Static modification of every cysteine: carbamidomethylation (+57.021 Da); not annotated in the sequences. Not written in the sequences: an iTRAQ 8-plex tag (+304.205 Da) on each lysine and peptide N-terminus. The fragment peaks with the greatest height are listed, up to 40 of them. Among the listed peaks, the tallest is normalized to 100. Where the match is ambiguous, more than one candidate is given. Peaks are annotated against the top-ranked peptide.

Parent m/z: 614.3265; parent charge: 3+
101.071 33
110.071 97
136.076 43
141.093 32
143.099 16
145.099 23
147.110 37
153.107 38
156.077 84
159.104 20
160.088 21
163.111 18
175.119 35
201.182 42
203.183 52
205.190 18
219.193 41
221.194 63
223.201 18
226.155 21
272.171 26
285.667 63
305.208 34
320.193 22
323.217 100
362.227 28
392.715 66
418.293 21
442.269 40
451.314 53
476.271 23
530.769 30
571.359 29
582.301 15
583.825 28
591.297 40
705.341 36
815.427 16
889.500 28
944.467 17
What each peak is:
175.119	y1 +R
272.171	y2 +P
571.359	y5 +SLV
815.427	y7 +ED
944.467	y8 +E
442.269	b1 +H
285.667	b2^2 +Q
392.715	b4^2 +VD
101.071	imm(Q)
110.071	imm(H)
Best candidate: HQVDIEEDSLVPR
Chance of being right: 99%
Elemental formula: C72[13C]7H129N22[15N]O27
Mass error: -3.1 ppm
Explained intensity: 29%
Bonds covered: 8 of 12
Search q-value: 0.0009
Species: Penaeus vannamei

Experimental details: The origin of the sample is Penaeus vannamei. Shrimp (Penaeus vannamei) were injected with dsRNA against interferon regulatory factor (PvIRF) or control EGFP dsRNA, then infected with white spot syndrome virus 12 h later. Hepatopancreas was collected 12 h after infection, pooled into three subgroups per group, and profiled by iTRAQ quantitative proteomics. Conditions of this sample: material: hepatopancreas; treatment: white spot syndrome virus infection; time: 12 h post infection. Digestion protease: trypsin. Spectra from Q Exactive HF.